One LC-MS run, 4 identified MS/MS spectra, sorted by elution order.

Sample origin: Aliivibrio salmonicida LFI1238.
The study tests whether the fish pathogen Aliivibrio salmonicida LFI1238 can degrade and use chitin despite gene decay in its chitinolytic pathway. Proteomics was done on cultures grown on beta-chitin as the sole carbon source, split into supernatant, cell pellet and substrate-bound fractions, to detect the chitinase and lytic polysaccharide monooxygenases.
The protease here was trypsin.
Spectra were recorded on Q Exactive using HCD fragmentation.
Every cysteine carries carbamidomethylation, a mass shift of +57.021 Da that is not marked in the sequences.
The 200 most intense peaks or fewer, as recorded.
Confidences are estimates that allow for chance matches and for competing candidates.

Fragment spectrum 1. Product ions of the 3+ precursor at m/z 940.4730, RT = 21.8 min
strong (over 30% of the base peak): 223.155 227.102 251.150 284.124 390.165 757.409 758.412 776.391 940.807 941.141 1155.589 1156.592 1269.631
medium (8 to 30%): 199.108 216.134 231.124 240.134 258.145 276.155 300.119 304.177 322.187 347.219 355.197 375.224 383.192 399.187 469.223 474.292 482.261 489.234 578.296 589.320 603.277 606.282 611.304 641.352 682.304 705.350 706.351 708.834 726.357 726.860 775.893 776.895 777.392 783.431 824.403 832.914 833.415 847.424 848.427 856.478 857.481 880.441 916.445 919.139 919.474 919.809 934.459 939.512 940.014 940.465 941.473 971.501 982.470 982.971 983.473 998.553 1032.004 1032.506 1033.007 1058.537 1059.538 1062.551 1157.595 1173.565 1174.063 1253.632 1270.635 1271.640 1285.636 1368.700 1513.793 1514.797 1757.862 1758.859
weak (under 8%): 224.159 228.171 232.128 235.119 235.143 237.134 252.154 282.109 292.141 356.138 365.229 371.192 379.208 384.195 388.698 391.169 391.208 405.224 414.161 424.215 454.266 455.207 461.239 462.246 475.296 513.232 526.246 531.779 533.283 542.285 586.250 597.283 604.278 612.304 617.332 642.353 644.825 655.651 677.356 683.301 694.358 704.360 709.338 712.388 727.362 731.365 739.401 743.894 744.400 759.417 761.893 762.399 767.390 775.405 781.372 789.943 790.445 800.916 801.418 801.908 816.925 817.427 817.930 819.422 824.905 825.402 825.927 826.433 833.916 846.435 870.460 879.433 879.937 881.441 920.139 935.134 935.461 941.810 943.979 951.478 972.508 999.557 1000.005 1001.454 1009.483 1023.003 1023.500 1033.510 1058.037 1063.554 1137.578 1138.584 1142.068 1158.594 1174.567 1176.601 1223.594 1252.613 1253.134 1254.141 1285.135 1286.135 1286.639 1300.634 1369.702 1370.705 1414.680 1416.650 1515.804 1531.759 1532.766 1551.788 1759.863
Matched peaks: 276.155 y2, 375.224 y3, 474.292 y4, 589.320 y5, 757.409 y7, 379.208 y7^2, 856.478 y8, 971.501 y9, 1058.537 y10, 1155.589 y11, 578.296 y11^2, 1269.631 y12, 1368.700 y13, 1531.759 y14, 1757.862 y16, 879.433 y16^2, 1058.037 y20^2, 833.415 y23^3, 1285.135 y24^2, 251.150 b2, 322.187 b3, 469.223 b4, 606.282 b5, 705.350 b6, 776.391 b7, 388.698 b7^2, 847.424 b8, 424.215 b8^2, 934.459 b9, 1062.551 b10, 531.779 b10^2, 644.825 b12^2, 726.357 b13^2, 775.893 b14^2, 832.914 b15^2, 982.470 b18^2, 1032.004 b19^2, 1173.565 b22^2, 258.145 y2-H2O, 739.401 y7-H2O, 1137.578 y11-H2O, 1252.613 y12-NH3, 1253.134 y24-CH4SO^2, 304.177 b3-H2O, 405.224 b4-CH4SO, 542.285 b5-CH4SO, 641.352 b6-CH4SO, 712.388 b7-CH4SO, 783.431 b8-CH4SO, 870.460 b9-CH4SO, 916.445 b9-H2O, 998.553 b10-CH4SO, 1532.766 b14-H2O, 824.403 b15-NH3^2, 1023.003 b19-H2O^2, 223.155 a2, 677.356 a6, 919.139 prec-CH4SO^3, 199.108 internal PE-CO, 216.134 internal SK, 227.102 internal PE, 237.134 internal HV, 282.109 internal PSD-H2O, 284.124 internal PAD, 300.119 internal PSD, 355.197 internal KPE, 356.138 internal AM[+15.9949]H, 383.192 internal DVPA, 390.165 internal PEY, 399.187 internal PSDV, 414.161 internal NPSD, 455.207 internal AM[+15.9949]HV, 482.261 internal PADVV, 489.234 internal PEYV, 603.277 internal PEYVN, 611.304 internal PADVVE, 224.159 a2+i, 252.154 b2+i, 384.195 internal DVPA+i, 391.169 internal PEY+i, 475.296 y4+i, 604.278 internal PEYVN+i, 612.304 internal PADVVE+i, 642.353 b6-CH4SO+i, 706.351 b6+i, 726.860 b13^2+i, 727.362 b13^2+2i, 758.412 y7+i, 759.417 y7+2i, 777.392 b7+i, 824.905 b15-NH3^2+i, 825.402 b15-NH3^2+2i, 848.427 b8+i, 857.481 y8+i, 879.937 y16^2+i, 880.441 y16^2+2i, 919.474 prec-CH4SO^3+i, 919.809 prec-CH4SO^3+2i, 920.139 prec-CH4SO^3+3i, 935.461 b9+i, 972.508 y9+i, 982.971 b18^2+i, 983.473 b18^2+2i, 999.557 b10-CH4SO+i, 1023.500 b19-H2O^2+i, 1032.506 b19^2+i, 1033.007 b19^2+2i, 1033.510 b19^2+3i, 1059.538 y10+i, 1063.554 b10+i, 1138.584 y11-H2O+i, 1156.592 y11+i, 1157.595 y11+2i, 1158.594 y11+3i, 1174.063 b22^2+i, 1174.567 b22^2+2i, 1253.632 y24-CH4SO^2+i, 1254.141 y24-CH4SO^2+2i, 1270.635 y12+i, 1271.640 y12+2i, 1285.636 y24^2+i, 1286.135 y24^2+2i, 1286.639 y24^2+3i, 1369.702 y13+i, 1370.705 y13+2i, 1758.859 y16+i, 1759.863 y16+2i
First choice: HIAM[+15.9949]HVAASKPEYVNPSDVPADVVEK [99%]

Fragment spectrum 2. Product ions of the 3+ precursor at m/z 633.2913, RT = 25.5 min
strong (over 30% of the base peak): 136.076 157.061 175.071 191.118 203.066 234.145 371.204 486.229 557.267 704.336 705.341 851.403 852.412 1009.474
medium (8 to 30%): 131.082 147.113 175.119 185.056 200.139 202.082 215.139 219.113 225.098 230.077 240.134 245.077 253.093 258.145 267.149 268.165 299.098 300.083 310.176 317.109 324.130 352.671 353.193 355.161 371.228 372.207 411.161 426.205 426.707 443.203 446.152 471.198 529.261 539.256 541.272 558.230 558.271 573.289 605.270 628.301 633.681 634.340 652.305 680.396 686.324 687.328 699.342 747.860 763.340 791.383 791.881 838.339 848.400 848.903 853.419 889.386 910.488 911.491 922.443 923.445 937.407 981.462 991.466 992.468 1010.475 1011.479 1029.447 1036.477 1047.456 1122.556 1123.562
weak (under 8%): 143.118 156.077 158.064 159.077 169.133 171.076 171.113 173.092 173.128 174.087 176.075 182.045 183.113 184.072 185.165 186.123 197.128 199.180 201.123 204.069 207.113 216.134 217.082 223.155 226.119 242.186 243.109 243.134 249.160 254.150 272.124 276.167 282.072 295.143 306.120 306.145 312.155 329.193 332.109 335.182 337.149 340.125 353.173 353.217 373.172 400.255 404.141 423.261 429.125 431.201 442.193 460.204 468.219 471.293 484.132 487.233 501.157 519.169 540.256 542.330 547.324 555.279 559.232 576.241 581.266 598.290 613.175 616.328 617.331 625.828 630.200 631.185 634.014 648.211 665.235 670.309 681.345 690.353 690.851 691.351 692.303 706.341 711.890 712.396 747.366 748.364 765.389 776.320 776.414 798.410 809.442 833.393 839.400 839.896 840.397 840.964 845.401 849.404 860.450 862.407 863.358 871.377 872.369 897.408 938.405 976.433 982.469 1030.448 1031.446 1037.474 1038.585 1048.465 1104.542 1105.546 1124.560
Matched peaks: 147.113 y1, 234.145 y2, 371.204 y3, 486.229 y4, 557.267 y5, 704.336 y6, 352.671 y6^2, 851.403 y7, 426.205 y7^2, 922.443 y8, 1009.474 y9, 1122.556 y10, 625.828 y11^2, 690.353 y12^2, 747.860 y13^2, 791.383 y14^2, 848.400 y15^2, 203.066 b2, 317.109 b3, 404.141 b4, 519.169 b5, 648.211 b6, 889.386 b8, 1047.456 b10, 216.134 y2-H2O, 353.193 y3-H2O, 468.219 y4-H2O, 539.256 y5-H2O, 686.324 y6-H2O, 833.393 y7-H2O, 991.466 y9-H2O, 1104.542 y10-H2O, 681.345 y12-H2O^2, 839.400 y15-H2O^2, 897.408 y16-NH3^2, 185.056 b2-H2O, 299.098 b3-H2O, 300.083 b3-NH3, 501.157 b5-H2O, 630.200 b6-H2O, 631.185 b6-NH3, 871.377 b8-H2O, 872.369 b8-NH3, 1029.447 b10-H2O, 175.071 a2, 131.082 internal SA-CO, 159.077 internal SA, 173.128 internal LS-CO, 174.087 internal NS-CO, 183.113 internal LS-H2O, 184.072 internal NS-H2O, 201.123 internal LS, 202.082 internal NS, 217.082 internal DE-CO, 225.098 internal HS, 230.077 internal DN, 240.134 internal EK-H2O, 242.186 internal KL, 245.077 internal DE, 253.093 internal DH, 258.145 internal EK, 267.149 internal FF-CO, 295.143 internal FF, 306.145 internal SAF, 324.130 internal ADH, 332.109 internal SDE, 340.125 internal DHS, 353.217 internal EKL-H2O, 355.161 internal DEK-H2O, 371.228 internal EKL, 373.172 internal DEK, 400.255 internal KLSA, 411.161 internal ADHS, 446.152 internal NSDE, 460.204 internal SDEK, 471.198 internal FADH, 176.075 a2+i, 204.069 b2+i, 353.173 y6^2+i, 372.207 y3+i, 426.707 y7^2+i, 487.233 y4+i, 540.256 y5-H2O+i, 558.271 y5+i, 690.851 y12^2+i, 691.351 y12^2+2i, 705.341 y6+i, 706.341 y6+2i, 748.364 y13^2+i, 791.881 y14^2+i, 839.896 y15-H2O^2+i, 840.397 y15-H2O^2+2i, 848.903 y15^2+i, 849.404 y15^2+2i, 852.412 y7+i, 853.419 y7+2i, 923.445 y8+i, 992.468 y9-H2O+i, 1010.475 y9+i, 1011.479 y9+2i, 1030.448 b10-H2O+i, 1031.446 b10-H2O+2i, 1048.465 b10+i, 1105.546 y10-H2O+i, 1123.562 y10+i, 1124.560 y10+2i
First choice: SDNSDEKLSAFFADHSK [99%]
Probably mixed in: FAKEDGVIKTESGLLYK (3+), giving 219.113 b2, 310.176 y2, 423.261 y3, 680.396 y6, 747.366 b7, 809.442 y7, 860.450 b8, 910.488 y8, 1038.585 y9

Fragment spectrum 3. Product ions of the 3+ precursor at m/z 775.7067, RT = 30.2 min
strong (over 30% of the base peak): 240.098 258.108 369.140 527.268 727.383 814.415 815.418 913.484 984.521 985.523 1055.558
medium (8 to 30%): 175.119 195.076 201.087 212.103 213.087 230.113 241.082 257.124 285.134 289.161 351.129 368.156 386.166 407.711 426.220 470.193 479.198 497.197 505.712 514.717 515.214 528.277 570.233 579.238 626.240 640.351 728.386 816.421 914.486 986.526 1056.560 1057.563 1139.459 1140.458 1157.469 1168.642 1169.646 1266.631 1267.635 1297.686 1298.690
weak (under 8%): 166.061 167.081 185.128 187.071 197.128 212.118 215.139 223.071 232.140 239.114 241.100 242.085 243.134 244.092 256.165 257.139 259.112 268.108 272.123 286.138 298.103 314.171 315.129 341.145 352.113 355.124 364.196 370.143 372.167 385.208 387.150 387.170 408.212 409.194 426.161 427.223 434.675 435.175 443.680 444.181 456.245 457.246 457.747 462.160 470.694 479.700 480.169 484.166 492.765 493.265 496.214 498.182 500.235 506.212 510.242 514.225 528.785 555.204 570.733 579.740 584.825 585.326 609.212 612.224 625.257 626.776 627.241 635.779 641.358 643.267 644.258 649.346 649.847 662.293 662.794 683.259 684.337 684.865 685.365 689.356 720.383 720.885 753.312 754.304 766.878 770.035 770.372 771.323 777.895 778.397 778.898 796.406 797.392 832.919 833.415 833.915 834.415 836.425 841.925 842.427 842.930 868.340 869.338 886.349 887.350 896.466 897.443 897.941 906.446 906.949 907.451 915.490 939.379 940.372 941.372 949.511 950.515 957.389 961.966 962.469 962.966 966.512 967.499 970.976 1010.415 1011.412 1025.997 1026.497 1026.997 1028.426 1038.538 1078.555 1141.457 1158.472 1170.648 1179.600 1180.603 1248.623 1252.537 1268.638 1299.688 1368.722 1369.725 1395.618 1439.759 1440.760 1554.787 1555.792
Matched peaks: 175.119 y1, 289.161 y2, 426.220 y3, 527.268 y4, 640.351 y5, 727.383 y6, 364.196 y6^2, 814.415 y7, 407.711 y7^2, 913.484 y8, 457.246 y8^2, 984.521 y9, 492.765 y9^2, 1055.558 y10, 1168.642 y11, 584.825 y11^2, 1297.686 y12, 649.346 y12^2, 1368.722 y13, 684.865 y13^2, 1439.759 y14, 720.383 y14^2, 1554.787 y15, 777.895 y15^2, 841.925 y16^2, 906.446 y17^2, 258.108 b2, 386.166 b3, 514.225 b4, 643.267 b5, 771.323 b6, 886.349 b7, 957.389 b8, 1028.426 b9, 1157.469 b10, 408.212 y3-H2O, 409.194 y3-NH3, 510.242 y4-NH3, 796.406 y7-H2O, 797.392 y7-NH3, 896.466 y8-NH3, 966.512 y9-H2O, 967.499 y9-NH3, 1038.538 y10-NH3, 832.919 y16-H2O^2, 833.415 y16-NH3^2, 897.443 y17-H2O^2, 961.966 y18-NH3^2, 1025.997 y19-NH3^2, 240.098 b2-H2O, 241.082 b2-NH3, 368.156 b3-H2O, 369.140 b3-NH3, 496.214 b4-H2O, 497.197 b4-NH3, 625.257 b5-H2O, 626.240 b5-NH3, 753.312 b6-H2O, 754.304 b6-NH3, 868.340 b7-H2O, 939.379 b8-H2O, 1010.415 b9-H2O, 1139.459 b10-H2O, 1252.537 b11-H2O, 230.113 a2, 770.035 prec-NH3^3, 185.128 internal LA, 187.071 internal DA, 197.128 internal IT-H2O, 201.087 internal AE, 215.139 internal IT, 239.114 internal TH, 243.134 internal EL, 244.092 internal QD, 256.165 internal LAA, 257.124 internal QQ, 272.123 internal AAE, 314.171 internal AEL, 315.129 internal QDA, 385.208 internal AAEL, 387.150 internal DAAE, 241.100 b2-H2O+i, 242.085 b2-NH3+i, 259.112 b2+i, 370.143 b3-NH3+i, 387.170 b3+i, 427.223 y3+i, 457.747 y8^2+i, 493.265 y9^2+i, 585.326 y11^2+i, 627.241 b5-NH3+i, 641.358 y5+i, 649.847 y12^2+i, 685.365 y13^2+i, 720.885 y14^2+i, 728.386 y6+i, 770.372 prec-NH3^3+i, 778.397 y15^2+i, 778.898 y15^2+2i, 815.418 y7+i, 816.421 y7+2i, 833.915 y16-NH3^2+i, 834.415 y16-NH3^2+2i, 842.427 y16^2+i, 842.930 y16^2+2i, 869.338 b7-H2O+i, 887.350 b7+i, 897.941 y17-H2O^2+i, 906.949 y17^2+i, 907.451 y17^2+2i, 914.486 y8+i, 915.490 y8+2i, 962.469 y18-NH3^2+i, 962.966 y18-NH3^2+2i, 985.523 y9+i, 986.526 y9+2i, 1011.412 b9-H2O+i, 1026.497 y19-NH3^2+i, 1026.997 y19-NH3^2+2i, 1056.560 y10+i, 1057.563 y10+2i, 1140.458 b10-H2O+i, 1141.457 b10-H2O+2i, 1158.472 b10+i, 1169.646 y11+i, 1170.648 y11+2i, 1298.690 y12+i, 1299.688 y12+2i, 1369.725 y13+i, 1440.760 y14+i, 1555.792 y15+i
First choice: QEQQEQDAAELAAVSSITHNR [99%]
Probably mixed in: FHSTELFSIGAEGR (2+), giving 232.140 y2, 285.134 b2, 372.167 b3, 689.356 y7, 836.425 y8, 949.511 y9, 1078.555 y10, 1179.600 y11, 1266.631 y12

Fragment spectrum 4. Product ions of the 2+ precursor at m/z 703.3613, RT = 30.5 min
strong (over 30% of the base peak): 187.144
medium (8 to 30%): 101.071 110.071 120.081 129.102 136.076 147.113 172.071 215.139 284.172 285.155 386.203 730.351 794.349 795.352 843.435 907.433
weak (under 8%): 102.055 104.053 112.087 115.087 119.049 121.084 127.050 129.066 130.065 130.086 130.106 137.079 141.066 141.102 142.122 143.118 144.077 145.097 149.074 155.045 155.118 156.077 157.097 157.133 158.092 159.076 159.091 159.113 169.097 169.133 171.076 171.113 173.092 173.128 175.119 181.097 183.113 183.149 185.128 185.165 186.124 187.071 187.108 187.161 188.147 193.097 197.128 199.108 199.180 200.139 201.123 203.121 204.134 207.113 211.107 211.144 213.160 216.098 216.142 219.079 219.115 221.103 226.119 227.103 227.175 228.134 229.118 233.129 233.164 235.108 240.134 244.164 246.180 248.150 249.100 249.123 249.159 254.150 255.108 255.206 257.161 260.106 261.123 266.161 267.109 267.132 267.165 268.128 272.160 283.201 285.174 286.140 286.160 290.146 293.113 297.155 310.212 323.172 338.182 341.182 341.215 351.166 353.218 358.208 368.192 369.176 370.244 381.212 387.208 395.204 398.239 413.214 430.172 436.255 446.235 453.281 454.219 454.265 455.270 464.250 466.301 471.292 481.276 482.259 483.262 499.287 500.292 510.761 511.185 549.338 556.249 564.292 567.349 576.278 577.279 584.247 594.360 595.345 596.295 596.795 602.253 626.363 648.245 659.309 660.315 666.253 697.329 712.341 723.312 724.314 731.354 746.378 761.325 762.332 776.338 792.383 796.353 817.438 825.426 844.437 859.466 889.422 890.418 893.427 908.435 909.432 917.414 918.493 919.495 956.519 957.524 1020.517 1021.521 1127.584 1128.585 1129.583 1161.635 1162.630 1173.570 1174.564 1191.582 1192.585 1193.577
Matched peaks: 147.113 y1, 284.172 y2, 413.214 y3, 576.278 y4, 723.312 y5, 794.349 y6, 907.433 y7, 454.219 y7^2, 1020.517 y8, 510.761 y8^2, 1191.582 y10, 596.295 y10^2, 215.139 b2, 272.160 b3, 386.203 b4, 499.287 b5, 129.102 y1-H2O, 130.086 y1-NH3, 266.161 y2-H2O, 395.204 y3-H2O, 730.351 y6-CH4SO, 776.338 y6-H2O, 843.435 y7-CH4SO, 889.422 y7-H2O, 956.519 y8-CH4SO, 1127.584 y10-CH4SO, 1173.570 y10-H2O, 564.292 y10-CH4SO^2, 197.128 b2-H2O, 254.150 b3-H2O, 368.192 b4-H2O, 369.176 b4-NH3, 481.276 b5-H2O, 482.259 b5-NH3, 594.360 b6-H2O, 595.345 b6-NH3, 187.144 a2, 244.164 a3, 358.208 a4, 471.292 a5, 143.118 internal LG-CO, 144.077 internal GN-CO, 157.133 internal IA-CO, 171.113 internal LG, 172.071 internal GN, 185.128 internal IA, 199.180 internal LI-CO, 200.139 internal NL-CO, 219.079 internal AM[+15.9949], 227.175 internal LI, 228.134 internal NL, 249.100 internal EH-H2O, 267.109 internal EH, 285.155 internal LGN, 293.113 internal YE, 398.239 internal LGNL, 430.172 internal YEH, 511.185 internal AM[+15.9949]YE, 102.055 immonium E, 104.053 immonium M, 110.071 immonium H, 136.076 immonium Y, 130.106 y1-H2O+i, 137.079 immonium Y+i, 188.147 a2+i, 216.142 b2+i, 267.165 y2-H2O+i, 285.174 y2+i, 286.160 internal LGN+i, 387.208 b4+i, 483.262 b5-NH3+i, 500.292 b5+i, 577.279 y4+i, 596.795 y10^2+i, 724.314 y5+i, 731.354 y6-CH4SO+i, 795.352 y6+i, 796.353 y6+2i, 844.437 y7-CH4SO+i, 890.418 y7-H2O+i, 908.435 y7+i, 909.432 y7+2i, 957.524 y8-CH4SO+i, 1021.521 y8+i, 1128.585 y10-CH4SO+i, 1129.583 y10-CH4SO+2i, 1174.564 y10-H2O+i, 1192.585 y10+i
First choice: TLGNLIAM[+15.9949]YEHK [99%]